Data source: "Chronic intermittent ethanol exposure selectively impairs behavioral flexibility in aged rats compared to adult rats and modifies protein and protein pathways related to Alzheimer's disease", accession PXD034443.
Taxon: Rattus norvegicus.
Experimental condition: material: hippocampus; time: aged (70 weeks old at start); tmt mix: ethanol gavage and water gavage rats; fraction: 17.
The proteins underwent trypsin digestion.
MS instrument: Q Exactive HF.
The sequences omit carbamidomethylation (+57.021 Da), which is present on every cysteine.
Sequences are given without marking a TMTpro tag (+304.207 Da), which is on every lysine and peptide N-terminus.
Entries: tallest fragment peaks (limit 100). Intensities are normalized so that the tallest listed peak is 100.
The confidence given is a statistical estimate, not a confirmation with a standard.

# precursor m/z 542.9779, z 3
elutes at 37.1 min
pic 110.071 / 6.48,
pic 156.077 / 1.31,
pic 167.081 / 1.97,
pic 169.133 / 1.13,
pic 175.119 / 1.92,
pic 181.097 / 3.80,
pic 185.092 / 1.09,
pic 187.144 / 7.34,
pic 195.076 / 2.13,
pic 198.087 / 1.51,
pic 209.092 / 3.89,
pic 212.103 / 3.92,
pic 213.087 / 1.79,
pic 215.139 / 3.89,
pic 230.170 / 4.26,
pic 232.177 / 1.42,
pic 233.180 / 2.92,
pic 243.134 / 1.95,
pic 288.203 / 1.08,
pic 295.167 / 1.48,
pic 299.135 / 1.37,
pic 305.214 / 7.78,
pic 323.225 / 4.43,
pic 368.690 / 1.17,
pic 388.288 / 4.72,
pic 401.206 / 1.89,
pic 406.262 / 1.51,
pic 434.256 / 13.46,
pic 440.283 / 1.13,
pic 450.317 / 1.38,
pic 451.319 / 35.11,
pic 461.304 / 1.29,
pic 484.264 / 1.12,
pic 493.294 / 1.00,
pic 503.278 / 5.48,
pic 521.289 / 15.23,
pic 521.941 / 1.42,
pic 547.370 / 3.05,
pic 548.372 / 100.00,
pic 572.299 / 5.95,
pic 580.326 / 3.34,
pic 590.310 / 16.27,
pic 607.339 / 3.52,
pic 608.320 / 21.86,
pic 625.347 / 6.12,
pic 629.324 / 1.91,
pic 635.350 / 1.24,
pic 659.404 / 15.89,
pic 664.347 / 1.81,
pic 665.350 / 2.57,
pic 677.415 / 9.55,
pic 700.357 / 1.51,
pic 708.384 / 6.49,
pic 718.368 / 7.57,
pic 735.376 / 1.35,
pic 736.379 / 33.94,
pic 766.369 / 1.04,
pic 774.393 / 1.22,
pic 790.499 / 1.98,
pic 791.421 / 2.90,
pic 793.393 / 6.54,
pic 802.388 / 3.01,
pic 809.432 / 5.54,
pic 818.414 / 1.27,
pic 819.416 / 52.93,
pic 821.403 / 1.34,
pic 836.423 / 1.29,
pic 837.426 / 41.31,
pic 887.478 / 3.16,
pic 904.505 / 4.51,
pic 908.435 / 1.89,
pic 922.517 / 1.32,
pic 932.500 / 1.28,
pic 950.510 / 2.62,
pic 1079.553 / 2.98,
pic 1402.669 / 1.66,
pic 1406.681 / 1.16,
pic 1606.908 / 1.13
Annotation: 451.319 y1 +K | 548.372 y2 +P | 677.415 y3 +E | 790.499 y4 +I | 434.256 b1 +E | 521.289 b2 +S | 608.320 b3 +S | 736.379 b4 +Q | 837.426 b5 +T | 950.510 b6 +I | 1079.553 b7 +E | 659.404 y3-H2O | 503.278 b2-H2O | 590.310 b3-H2O | 718.368 b4-H2O | 819.416 b5-H2O | 932.500 b6-H2O | 406.262 a1 | 493.294 a2 | 580.326 a3 | 708.384 a4 | 809.432 a5 | 922.517 a6 | 187.144 int TI-CO | 215.139 int TI | 243.134 int IE | 305.214 intact tag
Candidate: ESSQTIEPK
Reliability: very high, 99%
Also possible: none
Elemental formula: C58[13C]14H121N13[15N]4O24
Calculated monoisotopic mass: 1625.9121 Da
Mass error: -0.2 ppm
Share of listed intensity explained: 77%
Cleavages seen: 8 of 8
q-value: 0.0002
Observed mass: 1625.912 Da